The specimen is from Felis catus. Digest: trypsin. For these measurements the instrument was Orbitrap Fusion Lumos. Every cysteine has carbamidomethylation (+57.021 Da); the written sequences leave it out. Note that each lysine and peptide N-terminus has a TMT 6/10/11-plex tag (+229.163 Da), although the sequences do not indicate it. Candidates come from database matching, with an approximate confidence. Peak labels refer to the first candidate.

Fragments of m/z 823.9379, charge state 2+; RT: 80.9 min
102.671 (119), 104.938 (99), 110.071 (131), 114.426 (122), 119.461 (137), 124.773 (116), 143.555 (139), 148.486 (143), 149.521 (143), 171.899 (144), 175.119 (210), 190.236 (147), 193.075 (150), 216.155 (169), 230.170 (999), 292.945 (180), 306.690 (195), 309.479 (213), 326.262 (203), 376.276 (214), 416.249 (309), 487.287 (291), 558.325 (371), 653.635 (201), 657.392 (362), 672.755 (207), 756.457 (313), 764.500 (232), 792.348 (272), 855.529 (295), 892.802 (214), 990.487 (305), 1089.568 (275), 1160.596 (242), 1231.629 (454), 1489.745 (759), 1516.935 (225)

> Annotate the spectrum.
175.119  y1
792.348  y7
990.487  y9
1160.596  y11
1231.629  y12
416.249  b1
487.287  b2
558.325  b3
657.392  b4
756.457  b5
855.529  b6
230.170  cleaved tag

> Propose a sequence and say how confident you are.
WAAVVVSSGEEQR - 99%